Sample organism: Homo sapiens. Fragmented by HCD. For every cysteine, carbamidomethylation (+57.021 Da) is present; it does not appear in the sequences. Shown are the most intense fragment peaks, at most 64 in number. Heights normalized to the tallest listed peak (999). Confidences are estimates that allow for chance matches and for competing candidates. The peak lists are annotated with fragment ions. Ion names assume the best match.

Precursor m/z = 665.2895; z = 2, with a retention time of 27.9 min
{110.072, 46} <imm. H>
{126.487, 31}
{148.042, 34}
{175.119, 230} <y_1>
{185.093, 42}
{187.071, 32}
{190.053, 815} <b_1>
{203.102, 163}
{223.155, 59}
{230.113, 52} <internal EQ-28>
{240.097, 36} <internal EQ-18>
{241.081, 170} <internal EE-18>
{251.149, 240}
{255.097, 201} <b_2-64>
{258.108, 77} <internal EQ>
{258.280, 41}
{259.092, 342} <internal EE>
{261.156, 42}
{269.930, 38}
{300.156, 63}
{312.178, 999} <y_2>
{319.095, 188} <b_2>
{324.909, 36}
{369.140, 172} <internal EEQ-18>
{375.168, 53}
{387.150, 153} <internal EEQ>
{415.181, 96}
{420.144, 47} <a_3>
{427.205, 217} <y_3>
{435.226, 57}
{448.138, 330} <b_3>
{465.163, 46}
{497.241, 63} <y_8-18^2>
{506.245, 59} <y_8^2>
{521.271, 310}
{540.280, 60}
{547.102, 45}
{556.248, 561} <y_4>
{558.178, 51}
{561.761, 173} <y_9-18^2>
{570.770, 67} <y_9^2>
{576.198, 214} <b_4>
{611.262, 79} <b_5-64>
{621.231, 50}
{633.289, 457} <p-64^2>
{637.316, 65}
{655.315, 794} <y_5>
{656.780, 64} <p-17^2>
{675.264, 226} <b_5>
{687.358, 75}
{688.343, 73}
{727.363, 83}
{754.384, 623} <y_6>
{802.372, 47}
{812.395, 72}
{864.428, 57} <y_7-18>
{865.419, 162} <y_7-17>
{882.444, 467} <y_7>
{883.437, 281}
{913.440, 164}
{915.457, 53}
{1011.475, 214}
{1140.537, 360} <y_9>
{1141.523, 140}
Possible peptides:
  [Acetyl]-M[Oxidation]EEQVVEDHR [confident]
Modified residues: acetylation on the N-terminus and oxidation on M1
Error: -1.7 ppm
Matched intensity: 75%
Backbone bonds with an ion: 9 of 9
Precursor neutral mass: 1328.564 Da